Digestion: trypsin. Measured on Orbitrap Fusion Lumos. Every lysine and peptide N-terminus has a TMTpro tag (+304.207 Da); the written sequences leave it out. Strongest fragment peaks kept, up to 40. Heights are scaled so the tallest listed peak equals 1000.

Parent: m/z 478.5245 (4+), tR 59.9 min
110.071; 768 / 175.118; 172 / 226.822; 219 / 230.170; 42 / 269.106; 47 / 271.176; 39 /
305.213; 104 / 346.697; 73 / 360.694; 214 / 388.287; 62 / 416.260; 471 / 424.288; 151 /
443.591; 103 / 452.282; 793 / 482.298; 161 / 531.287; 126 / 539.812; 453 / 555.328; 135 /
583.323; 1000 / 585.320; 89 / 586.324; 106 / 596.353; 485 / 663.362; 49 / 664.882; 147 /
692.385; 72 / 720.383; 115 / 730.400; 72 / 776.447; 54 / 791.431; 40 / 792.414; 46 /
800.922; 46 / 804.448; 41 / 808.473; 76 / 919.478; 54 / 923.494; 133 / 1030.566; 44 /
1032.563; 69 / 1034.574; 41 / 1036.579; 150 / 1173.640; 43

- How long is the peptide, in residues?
  It has 11 residues.

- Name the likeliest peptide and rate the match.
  {"FMHLDKDGAIR": 0.99}

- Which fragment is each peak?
  imm(H)	110.071
y1	175.118
internal MH	269.106
y2-NH3	271.176
intact tag	305.213
b3++	360.694
y4	416.260
a1	424.288
y9+++	443.591
b1	452.282
y6++	482.298
y5	531.287
y7++	539.812
a2	555.328
b2	583.323
y8++	596.353
internal DKD	663.362
y9++	664.882
a3	692.385
b3	720.383
y10++	730.400
internal LDKD	776.447

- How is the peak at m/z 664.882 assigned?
  What appears at m/z 664.882 is y9++, namely the last 9 residues (HLDKDGAIR), charge 2+.